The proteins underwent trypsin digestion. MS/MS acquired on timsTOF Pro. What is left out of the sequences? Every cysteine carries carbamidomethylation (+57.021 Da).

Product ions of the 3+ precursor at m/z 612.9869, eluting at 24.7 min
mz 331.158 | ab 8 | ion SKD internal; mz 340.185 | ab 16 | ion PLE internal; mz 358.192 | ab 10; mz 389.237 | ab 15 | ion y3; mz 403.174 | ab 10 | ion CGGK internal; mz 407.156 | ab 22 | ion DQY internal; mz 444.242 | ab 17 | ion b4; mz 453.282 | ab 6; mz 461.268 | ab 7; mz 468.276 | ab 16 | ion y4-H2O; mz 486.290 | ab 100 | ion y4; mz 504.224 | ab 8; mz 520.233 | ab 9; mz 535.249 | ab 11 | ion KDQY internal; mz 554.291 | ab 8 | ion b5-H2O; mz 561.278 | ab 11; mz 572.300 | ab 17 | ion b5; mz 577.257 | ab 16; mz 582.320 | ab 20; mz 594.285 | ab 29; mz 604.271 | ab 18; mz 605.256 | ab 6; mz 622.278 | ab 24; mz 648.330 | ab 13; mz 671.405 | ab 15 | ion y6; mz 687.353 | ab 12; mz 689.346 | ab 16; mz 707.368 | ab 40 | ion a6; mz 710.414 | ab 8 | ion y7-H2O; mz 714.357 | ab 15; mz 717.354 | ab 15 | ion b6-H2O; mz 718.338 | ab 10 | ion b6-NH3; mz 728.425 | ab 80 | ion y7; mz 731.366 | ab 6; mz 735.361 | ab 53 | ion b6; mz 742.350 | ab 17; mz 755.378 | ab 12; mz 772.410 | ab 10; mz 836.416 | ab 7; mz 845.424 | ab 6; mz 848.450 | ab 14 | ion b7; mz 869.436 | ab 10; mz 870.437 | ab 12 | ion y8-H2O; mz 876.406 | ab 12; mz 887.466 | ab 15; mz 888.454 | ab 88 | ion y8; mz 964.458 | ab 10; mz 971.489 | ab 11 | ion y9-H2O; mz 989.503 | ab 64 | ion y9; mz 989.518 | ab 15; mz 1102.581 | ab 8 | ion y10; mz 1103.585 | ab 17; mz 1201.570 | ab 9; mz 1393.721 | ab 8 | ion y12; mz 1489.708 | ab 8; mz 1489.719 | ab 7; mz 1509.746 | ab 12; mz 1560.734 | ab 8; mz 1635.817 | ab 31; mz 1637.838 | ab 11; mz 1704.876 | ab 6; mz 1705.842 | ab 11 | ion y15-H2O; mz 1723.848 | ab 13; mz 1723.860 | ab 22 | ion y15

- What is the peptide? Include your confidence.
  - ISKDQYLTCGGKPLEK, 99%

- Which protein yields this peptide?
  Zona pellucida glycoprotein d (zpd, A0A8C9Y5N5, Sander lucioperca), residues 116 to 131.